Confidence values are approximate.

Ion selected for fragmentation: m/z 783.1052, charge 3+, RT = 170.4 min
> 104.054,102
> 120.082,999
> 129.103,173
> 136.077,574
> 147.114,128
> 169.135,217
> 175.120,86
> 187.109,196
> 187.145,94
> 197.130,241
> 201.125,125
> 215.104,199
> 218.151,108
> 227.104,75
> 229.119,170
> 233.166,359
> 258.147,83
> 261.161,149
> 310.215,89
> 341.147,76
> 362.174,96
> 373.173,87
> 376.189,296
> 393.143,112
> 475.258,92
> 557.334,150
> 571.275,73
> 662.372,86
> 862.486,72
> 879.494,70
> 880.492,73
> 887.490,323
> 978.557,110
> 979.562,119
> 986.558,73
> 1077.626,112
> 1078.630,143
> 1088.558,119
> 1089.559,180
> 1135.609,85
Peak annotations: 147.11 (y1); 218.15 (y2); 557.33 (y5); 1135.61 (y10); 887.49 (y16²⁺); 986.56 (y18²⁺); 261.16 (b2); 376.19 (b3); 475.26 (b4); 129.10 (y1-H2O); 201.13 (y2-NH3); 233.17 (a2); 169.14 (VP-CO internal); 187.11 (DV-CO internal); 197.13 (VP internal); 215.10 (DV internal); 227.10 (PE internal); 229.12 (ID internal); 310.22 (PVL internal); 120.08 (immonium F)
Sequence: FIDVVPVLTDLSTDFKPELAK, probability 0.90
Calculated mass: 2346.2723 Da
Mass error: +9.2 ppm
Bonds covered: 8 of 20
Precursor neutral mass: 2346.294 Da

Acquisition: The sample material stems from Candida albicans. Sample details: material: isolated mitochondria; extract: FASP trypsin digest. The proteins had been digested by trypsin. Mass spectrometer LTQ Orbitrap Elite, fragmentation HCD.